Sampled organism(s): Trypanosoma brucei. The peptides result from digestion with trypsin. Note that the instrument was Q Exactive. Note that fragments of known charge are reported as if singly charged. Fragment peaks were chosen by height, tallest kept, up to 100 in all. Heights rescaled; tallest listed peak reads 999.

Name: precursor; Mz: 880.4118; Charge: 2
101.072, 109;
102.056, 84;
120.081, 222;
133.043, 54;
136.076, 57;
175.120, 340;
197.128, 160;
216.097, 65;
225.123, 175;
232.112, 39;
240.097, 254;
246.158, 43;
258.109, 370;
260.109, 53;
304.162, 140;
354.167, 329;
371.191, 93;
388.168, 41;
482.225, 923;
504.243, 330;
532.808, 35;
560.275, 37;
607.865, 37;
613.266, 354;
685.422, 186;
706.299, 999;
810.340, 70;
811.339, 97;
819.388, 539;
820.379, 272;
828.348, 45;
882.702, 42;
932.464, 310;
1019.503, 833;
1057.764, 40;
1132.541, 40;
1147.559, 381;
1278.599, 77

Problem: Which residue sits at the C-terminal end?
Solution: Arginine (R)

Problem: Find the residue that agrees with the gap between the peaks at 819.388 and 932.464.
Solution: Measured gap 113.076 versus residue mass 113.084: a match to leucine or isoleucine (L/I).

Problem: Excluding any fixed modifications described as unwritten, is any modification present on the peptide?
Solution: Yes. The peptide carries the following: cyclisation to pyroglutamate on the N-terminus.

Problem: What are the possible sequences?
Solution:
#1 (pyro)-QIEQMQSLISDAEER: confident

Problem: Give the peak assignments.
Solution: 101.072 immonium Q | 102.056 immonium E | 175.120 y1 | 197.128 a2 | 216.097 QS internal | 225.123 b2 | 232.112 QM-CO internal | 240.097 EQ-H2O internal | 258.109 EQ internal | 260.109 QM internal | 304.162 y2 | 354.167 b3 | 371.191 IEQ internal | 388.168 QMQ internal | 482.225 b4 | 504.243 y4 | 613.266 b5 | 706.299 y6 | 810.340 b7-H2O | 811.339 b7-NH3 | 819.388 y7 | 828.348 b7 | 932.464 y8 | 1019.503 y9 | 1147.559 y10 | 1278.599 y11

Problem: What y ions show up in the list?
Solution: y1, y2, y4, y6, y7, y8, y9, y10 and y11.

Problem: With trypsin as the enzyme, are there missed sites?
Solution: Missed sites: 0.

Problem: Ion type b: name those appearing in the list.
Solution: b2, b3, b4, b5 and b7.